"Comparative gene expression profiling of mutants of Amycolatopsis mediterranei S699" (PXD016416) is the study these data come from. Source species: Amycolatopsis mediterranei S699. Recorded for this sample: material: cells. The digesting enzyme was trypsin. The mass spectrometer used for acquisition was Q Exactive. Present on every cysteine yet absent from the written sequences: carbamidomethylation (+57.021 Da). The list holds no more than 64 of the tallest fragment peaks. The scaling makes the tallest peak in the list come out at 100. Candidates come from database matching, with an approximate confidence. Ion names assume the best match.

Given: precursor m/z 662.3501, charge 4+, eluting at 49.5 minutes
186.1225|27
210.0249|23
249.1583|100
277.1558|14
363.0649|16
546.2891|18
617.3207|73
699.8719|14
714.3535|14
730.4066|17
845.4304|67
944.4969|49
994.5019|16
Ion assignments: y4 = 546.2891; y5 = 617.3207; y6 = 730.4066; y7 = 845.4304; y8 = 944.4969; b2 = 277.1558; a2 = 249.1583
Suggested sequence: LYNVVAYHVDKETGIVDLAEIER - 90%
Elemental formula: C119H188N30O38
Calculated monoisotopic mass: 2645.3701 Da
Mass error: +0.5 ppm
Intensity explained: 75%
Cleavages seen: 6 of 22
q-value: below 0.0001
From protein: Serine hydroxymethyltransferase (glyA, A0A9R0U773)
Protein positions: 139-161
Organism: Amycolatopsis mediterranei